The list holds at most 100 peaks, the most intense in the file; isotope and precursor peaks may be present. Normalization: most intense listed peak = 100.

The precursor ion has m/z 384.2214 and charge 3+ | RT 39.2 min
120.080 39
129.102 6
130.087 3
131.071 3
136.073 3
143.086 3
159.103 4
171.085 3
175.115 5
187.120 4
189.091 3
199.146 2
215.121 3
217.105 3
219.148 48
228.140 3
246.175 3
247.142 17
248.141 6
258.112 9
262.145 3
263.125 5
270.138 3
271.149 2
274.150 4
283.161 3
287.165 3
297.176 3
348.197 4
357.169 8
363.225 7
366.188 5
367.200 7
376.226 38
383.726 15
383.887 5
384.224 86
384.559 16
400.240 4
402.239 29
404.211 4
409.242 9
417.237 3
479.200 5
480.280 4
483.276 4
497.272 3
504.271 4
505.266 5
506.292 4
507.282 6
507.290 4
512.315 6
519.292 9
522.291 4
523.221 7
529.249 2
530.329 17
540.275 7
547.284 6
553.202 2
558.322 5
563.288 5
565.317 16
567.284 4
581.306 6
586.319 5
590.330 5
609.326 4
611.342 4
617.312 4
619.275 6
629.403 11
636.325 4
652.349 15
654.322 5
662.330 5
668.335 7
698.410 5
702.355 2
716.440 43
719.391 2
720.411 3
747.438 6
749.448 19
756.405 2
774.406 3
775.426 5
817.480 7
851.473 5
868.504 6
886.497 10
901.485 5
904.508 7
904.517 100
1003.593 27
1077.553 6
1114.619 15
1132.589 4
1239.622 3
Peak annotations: 402.239 y4+ | 530.329 y5+ +K | 629.403 y6+ +V | 716.440 y7+ +S | 817.480 y8+ +T | 409.242 y8++ | 904.508 y9+ +S | 1003.593 y10+ +V | 247.142 b2+ +FV | 129.102 y1-H2O+ | 130.087 y1-NH3+ | 512.315 y5-H2O+ | 698.410 y7-H2O+ | 400.240 y8-H2O++ | 886.497 y9-H2O+ | 219.148 a2+ | 384.224 parent+++ | 120.080 immonium F | 384.559 parent+++ isotope
Leading candidate: FVSTSVKPTGK (very strong)
PTMs: none
Formula: C52H87N13O16
Calculated monoisotopic mass: 1149.6394 Da
Error: +2.6 ppm
Intensity explained: 42%
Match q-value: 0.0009
Order not fixed by the main ion series: P8-K11

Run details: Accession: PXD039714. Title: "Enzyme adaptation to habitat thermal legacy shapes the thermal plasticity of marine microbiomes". Sample details: organism: marine sediment microbial community; material: marine sediment proteome. The sample was digested using trypsin. Spectrometer: TripleTOF 5600.